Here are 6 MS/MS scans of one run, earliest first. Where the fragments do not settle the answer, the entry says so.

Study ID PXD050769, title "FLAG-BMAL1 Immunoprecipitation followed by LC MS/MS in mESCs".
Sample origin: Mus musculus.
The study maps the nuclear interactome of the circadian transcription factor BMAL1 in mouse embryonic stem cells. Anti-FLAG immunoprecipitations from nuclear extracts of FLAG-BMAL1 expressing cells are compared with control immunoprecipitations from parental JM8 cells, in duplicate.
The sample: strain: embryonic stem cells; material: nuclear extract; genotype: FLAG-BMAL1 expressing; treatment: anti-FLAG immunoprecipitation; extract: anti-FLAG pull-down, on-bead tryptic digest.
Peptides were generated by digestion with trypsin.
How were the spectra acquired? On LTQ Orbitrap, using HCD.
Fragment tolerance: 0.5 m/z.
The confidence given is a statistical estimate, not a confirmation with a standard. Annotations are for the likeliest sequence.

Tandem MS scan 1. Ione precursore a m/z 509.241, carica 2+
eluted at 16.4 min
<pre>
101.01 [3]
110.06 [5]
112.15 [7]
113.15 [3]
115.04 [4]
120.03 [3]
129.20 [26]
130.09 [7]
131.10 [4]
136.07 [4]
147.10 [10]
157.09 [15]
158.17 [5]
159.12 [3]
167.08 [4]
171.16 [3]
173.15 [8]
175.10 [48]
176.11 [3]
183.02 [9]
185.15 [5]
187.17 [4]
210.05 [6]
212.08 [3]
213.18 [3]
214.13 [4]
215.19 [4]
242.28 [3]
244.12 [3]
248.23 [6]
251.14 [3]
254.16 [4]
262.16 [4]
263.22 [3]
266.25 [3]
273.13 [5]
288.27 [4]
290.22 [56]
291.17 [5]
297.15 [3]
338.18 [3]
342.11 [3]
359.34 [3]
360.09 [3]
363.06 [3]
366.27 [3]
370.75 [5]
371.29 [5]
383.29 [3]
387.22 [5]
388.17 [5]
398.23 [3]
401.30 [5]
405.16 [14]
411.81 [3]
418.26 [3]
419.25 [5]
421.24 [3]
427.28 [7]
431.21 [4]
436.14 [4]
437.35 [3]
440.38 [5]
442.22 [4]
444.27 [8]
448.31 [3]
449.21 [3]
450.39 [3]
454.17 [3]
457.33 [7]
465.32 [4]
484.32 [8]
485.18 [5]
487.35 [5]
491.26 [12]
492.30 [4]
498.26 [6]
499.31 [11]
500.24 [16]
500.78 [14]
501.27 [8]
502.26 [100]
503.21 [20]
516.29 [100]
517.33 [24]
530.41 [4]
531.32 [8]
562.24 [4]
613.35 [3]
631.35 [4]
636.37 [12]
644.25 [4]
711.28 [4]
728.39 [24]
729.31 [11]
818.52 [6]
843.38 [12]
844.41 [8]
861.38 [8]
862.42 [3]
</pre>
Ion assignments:
Imm-F: 120.03
a1: 129.20
y1-H2O: 157.09
y1: 175.10
b2: 254.16
y2-NH3: 273.13
y2: 290.22
b3-H2O: 383.29
y3-H2O: 387.22
y3-NH3: 388.17
b3: 401.30
y3: 405.16
b4-H2O: 498.26
b4-NH3: 499.31
p-H2O²⁺: 500.24
y4: 502.26
y4 M+1: 503.21
b4: 516.29
b4 M+1: 517.33
b5: 613.35
b6-NH3: 711.28
b6: 728.39
b6 M+1: 729.31
b7: 843.38
y7: 861.38
y7 M+1: 862.42
Possible identities: {"RPFDPN[+0.9840]DR": "99%"}
Elemental formula: C43H64N14O15 | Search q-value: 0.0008 | Protein's organism: Mus musculus | Order taken from the database: none

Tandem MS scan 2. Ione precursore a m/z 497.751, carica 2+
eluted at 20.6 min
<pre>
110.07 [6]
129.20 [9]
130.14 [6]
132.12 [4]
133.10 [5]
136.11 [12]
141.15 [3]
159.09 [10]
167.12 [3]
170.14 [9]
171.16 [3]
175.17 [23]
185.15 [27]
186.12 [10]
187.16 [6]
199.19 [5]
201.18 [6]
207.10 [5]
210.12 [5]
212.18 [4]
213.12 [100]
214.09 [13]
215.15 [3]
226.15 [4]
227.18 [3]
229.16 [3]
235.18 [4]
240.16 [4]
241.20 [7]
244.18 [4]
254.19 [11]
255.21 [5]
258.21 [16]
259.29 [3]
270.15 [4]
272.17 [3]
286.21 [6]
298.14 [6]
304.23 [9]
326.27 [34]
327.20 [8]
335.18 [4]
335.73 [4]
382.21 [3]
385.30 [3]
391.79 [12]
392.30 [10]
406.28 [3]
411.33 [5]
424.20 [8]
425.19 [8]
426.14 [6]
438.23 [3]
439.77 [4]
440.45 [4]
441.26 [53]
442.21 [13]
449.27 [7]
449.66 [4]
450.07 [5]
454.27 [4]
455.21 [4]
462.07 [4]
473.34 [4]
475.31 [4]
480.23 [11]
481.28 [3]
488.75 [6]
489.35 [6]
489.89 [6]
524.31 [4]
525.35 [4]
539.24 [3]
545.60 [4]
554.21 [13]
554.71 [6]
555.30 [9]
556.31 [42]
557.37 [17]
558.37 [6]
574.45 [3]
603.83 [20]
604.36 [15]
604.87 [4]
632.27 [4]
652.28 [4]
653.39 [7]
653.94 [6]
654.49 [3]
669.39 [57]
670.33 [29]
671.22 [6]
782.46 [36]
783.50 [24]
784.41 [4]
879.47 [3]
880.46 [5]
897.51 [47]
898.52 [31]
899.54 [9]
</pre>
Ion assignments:
Imm-H: 110.07
y1: 175.17
a2: 185.15
b2: 213.12
y2-H2O: 286.21
a3: 298.14
y2: 304.23
b3: 326.27
y6²⁺: 391.79
y3-NH3: 424.20
y3: 441.26
y3 M+1: 442.21
y4-NH3: 539.24
b5: 554.21
y4: 556.31
y4 M+1: 557.37
y5: 669.39
y5 M+1: 670.33
y6: 782.46
y6 M+1: 783.50
y7-H2O: 879.47
y7-NH3: 880.46
y7: 897.51
y7 M+1: 898.52
Possible identities: {"PDILDHER": "99%"}
Elemental formula: C42H67N13O15 | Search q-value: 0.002 | Protein's organism: Mus musculus | Order taken from the database: none

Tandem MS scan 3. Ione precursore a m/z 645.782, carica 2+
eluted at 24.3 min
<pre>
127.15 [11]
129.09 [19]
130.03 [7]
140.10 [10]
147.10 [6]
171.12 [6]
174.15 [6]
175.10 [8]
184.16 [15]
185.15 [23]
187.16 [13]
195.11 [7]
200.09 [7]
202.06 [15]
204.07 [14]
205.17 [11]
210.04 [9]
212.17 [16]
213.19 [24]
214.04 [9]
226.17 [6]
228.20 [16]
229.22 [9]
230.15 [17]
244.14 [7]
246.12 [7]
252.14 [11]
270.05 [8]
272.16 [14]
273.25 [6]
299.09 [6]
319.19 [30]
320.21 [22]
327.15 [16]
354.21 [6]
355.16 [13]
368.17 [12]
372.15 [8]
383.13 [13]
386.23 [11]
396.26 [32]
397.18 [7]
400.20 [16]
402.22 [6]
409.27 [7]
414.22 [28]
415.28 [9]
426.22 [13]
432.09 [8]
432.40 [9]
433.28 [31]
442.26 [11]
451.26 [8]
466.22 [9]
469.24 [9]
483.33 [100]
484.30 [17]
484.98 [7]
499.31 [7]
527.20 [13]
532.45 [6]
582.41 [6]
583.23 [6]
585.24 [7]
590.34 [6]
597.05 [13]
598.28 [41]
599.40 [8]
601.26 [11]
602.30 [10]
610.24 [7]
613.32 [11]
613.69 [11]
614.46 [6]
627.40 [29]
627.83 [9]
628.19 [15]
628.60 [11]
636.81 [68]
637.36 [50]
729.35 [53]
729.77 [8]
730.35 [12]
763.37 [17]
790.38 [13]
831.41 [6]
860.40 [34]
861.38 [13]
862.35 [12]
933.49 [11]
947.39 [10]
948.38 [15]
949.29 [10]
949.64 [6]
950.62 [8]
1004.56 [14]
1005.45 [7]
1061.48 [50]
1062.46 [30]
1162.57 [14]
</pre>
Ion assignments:
y1: 175.10
a2: 202.06
b2-H2O: 212.17
b2-NH3: 213.19
b2: 230.15
b3-NH3: 270.05
y2: 272.16
b4-NH3: 327.15
y4-NH3: 409.27
b5-NH3: 414.22
b5-NH3 M+1: 415.28
y4: 426.22
y5-NH3: 466.22
y5: 483.33
y5 M+1: 484.30
y6: 598.28
y6 M+1: 599.40
p-H2O²⁺: 636.81
y7: 729.35
b8-H2O: 790.38
y8: 860.40
y8 M+1: 861.38
y9: 947.39
y10: 1004.56
y10 M+1: 1005.45
y11: 1061.48
y11 M+1: 1062.46
y12: 1162.57
Possible identities: {"QTGGSMMDGPGPR": "99%"}
Elemental formula: C50H83N17O19S2 | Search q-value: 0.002 | Protein's organism: Mus musculus | Order taken from the database: P10-G11

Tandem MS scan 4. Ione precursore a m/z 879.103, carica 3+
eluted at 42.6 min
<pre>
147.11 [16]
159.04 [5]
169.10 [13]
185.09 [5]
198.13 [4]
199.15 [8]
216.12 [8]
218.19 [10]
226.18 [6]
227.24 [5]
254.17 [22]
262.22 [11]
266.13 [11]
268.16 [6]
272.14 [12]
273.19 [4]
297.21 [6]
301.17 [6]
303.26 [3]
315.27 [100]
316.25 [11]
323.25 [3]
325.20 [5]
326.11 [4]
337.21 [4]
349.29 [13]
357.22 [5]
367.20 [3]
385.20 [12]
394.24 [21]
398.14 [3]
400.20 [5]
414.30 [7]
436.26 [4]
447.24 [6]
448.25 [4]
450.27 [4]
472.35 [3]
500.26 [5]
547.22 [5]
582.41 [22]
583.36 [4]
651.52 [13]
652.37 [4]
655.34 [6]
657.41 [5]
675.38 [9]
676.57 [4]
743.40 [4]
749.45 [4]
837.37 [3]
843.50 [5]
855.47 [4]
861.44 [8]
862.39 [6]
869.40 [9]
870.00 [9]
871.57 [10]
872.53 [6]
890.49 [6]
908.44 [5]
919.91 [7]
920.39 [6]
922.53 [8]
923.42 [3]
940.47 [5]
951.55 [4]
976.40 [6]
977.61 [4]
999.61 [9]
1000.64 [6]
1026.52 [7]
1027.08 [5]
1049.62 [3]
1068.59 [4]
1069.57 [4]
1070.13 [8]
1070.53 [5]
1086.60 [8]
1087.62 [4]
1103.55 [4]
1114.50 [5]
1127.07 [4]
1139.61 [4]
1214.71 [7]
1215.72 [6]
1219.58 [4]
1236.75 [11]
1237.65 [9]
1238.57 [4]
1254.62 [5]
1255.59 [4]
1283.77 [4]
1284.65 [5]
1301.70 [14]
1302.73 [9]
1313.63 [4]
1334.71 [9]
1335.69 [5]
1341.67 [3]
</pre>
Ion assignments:
y1: 147.11
Imm-W: 159.04
y2: 218.19
b2: 226.18
y3-H2O: 297.21
y3: 315.27
b3: 323.25
b4: 394.24
y4: 414.30
y6: 582.41
y6 M+1: 583.36
b13²⁺ or y7-H3PO4: 651.52
b7-H2O: 657.41
b7: 675.38
b7 M+1: 676.57
b15²⁺: 743.40
y7: 749.45
b9: 871.57
b9 M+1: 872.53
y9-H3PO4: 951.55
b10: 999.61
b10 M+1: 1000.64
b20-H3PO4²⁺: 1027.08
y9: 1049.62
b11-H2O: 1068.59
b11-NH3: 1069.57
b11: 1086.60
b11 M+1: 1087.62
y11-H3PO4: 1139.61
b12: 1214.71
b12 M+1: 1215.72
y11-H2O: 1219.58
y11: 1237.65
y11 M+1: 1238.57
b13: 1301.70
b13 M+1: 1302.73
y12: 1334.71
y12 M+1: 1335.69
Possible identities: {"KPPAPPSPVQSQSPSTNWS[+79.9663]PAVPAK": "95%"}
Elemental formula: C115H180N31O38P | Protein's organism: Mus musculus | Order taken from the database: K1-P2, P5-S7, P8-V9, N17-W18, P20-A21

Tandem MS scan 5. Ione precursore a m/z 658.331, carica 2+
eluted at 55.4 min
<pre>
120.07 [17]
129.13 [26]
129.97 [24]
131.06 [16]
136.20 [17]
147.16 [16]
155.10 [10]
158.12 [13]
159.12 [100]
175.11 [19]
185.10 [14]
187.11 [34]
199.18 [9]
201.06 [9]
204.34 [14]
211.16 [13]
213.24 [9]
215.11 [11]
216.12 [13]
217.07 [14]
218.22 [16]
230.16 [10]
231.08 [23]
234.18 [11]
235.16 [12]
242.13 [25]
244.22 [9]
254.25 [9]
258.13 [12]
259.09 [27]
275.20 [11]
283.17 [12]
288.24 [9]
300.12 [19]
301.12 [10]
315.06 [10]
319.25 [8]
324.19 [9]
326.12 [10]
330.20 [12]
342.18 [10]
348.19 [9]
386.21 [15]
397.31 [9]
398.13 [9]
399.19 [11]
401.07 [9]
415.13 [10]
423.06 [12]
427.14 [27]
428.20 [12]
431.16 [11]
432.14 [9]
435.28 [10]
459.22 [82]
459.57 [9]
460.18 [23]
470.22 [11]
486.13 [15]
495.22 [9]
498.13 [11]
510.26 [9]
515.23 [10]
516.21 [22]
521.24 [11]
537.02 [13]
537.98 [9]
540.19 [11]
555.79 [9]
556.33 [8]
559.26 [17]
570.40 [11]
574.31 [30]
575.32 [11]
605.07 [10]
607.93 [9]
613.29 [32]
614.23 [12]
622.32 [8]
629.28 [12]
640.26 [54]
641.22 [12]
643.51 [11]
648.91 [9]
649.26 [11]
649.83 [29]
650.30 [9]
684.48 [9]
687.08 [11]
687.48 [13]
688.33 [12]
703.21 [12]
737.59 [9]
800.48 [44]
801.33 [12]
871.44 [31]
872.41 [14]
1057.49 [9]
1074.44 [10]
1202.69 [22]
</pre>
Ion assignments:
y1-H2O: 129.13
y1: 147.16
Imm-W: 159.12
a2: 231.08
y2-NH3: 258.13
b2: 259.09
y2: 275.20
b3-H2O: 427.14
y4: 459.22
b4-H2O: 498.13
b4: 516.21
y5: 574.31
y5 M+1: 575.32
b5: 629.28
p-H2O²⁺: 649.26
y6: 687.48
y7: 800.48
y7 M+1: 801.33
y8: 871.44
y8 M+1: 872.41
y9: 1057.49
Possible identities: {"EEWALLN[+0.9840]PSQK": "70%", "EEWALLDPSQK": "30%"}

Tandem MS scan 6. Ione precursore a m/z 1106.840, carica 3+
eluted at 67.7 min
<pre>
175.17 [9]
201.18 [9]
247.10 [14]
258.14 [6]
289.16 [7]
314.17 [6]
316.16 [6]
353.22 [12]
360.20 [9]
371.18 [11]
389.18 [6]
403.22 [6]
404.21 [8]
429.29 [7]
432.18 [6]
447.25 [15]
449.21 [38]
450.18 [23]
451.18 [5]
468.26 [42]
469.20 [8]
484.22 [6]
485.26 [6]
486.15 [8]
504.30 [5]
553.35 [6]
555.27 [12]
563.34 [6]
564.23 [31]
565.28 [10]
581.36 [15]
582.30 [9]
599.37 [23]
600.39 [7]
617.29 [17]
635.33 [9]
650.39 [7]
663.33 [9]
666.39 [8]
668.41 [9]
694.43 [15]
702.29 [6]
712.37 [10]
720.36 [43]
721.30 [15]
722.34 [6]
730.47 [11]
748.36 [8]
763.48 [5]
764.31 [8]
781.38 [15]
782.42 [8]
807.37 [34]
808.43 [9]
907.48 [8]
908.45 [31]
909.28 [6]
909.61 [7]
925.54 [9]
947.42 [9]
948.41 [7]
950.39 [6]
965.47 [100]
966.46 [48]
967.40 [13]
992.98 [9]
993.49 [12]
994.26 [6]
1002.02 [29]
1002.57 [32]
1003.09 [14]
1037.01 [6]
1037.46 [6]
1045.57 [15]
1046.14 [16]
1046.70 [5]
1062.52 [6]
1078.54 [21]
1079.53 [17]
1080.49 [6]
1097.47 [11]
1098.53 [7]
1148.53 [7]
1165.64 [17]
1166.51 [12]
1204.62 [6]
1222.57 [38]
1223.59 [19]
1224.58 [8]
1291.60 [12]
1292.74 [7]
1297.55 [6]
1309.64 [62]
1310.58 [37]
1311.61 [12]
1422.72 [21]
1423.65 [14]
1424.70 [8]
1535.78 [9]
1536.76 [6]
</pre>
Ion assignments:
y1: 175.17
b2: 247.10
y2: 289.16
b3: 360.20
y7²⁺: 404.21
b4-H2O: 429.29
y3-NH3: 432.18
b4: 447.25
y3: 449.21
y4: 564.23
y4 M+1: 565.28
b6-H2O: 617.29
b6: 635.33
y5: 663.33
y6-H2O: 702.29
y6: 720.36
y6 M+1: 721.30
b7-H2O: 730.47
b7: 748.36
y7: 807.37
y7 M+1: 808.43
y8: 908.45
y8 M+1: 909.28
y9-H2O: 947.42
b9: 950.39
y9: 965.47
y9 M+1: 966.46
y20-H2O²⁺: 992.98
y20²⁺: 1002.02
y21²⁺: 1045.57
y10: 1078.54
b10: 1097.47
b10 M+1: 1098.53
y11-NH3: 1148.53
y11: 1165.64
y11 M+1: 1166.51
y12-H2O: 1204.62
y12: 1222.57
y12 M+1: 1223.59
y13-H2O: 1291.60
y13-H2O M+1: 1292.74
b12-H2O: 1297.55
y13: 1309.64
y13 M+1: 1310.58
y14: 1422.72
y14 M+1: 1423.65
y15: 1535.78
y15 M+1: 1536.76
Possible identities: {"MDISSTISDFMSPGPTDLLSGSLGTSGVDC[+57.0215]NR as its M+1 isotope": "99%"}
Elemental formula: C136H221N37O53S3 | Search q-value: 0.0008 | Order taken from the database: M1-D2, S5-T6, S8-D9, P13-D17